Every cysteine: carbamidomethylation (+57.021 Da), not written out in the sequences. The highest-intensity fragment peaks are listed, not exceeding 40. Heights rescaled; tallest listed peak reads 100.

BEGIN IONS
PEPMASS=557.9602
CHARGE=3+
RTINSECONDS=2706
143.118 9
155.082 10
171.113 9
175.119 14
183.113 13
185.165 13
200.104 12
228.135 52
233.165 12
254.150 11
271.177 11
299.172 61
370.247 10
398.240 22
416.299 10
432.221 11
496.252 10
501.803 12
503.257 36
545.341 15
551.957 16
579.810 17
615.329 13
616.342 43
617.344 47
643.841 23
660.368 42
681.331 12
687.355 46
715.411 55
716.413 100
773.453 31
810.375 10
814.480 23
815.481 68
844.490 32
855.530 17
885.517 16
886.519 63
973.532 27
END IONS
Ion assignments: b2 (200.104); a3 (271.177); b3 (299.172); y3 (416.299); b6-H2O (496.252); y4 (545.341); p-H2O(3+) (551.957); y10(2+) (579.810); y11(2+) (615.329); y12(2+) (643.841); y5 (660.368); b8-H2O (681.331); y13(2+) (687.355); y6 (773.453); b9-H2O (810.375); y7 (844.490); y8 (973.532)
Match: QAVSGAGQEAIDELRK, very high, 99%
Theoretical neutral mass: 1670.8588 Da | Precursor mass error: +0.0 ppm | Explained intensity: 37% | Bonds covered: 11 of 15 | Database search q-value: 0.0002 | Protein's organism: Moorella thermoacetica

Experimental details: The sample was sourced from Moorella thermoacetica ATCC 39073. Sample details: strain: ATCC 39073. Digested with trypsin. Instrument: Orbitrap Fusion Lumos (fragmentation by HCD).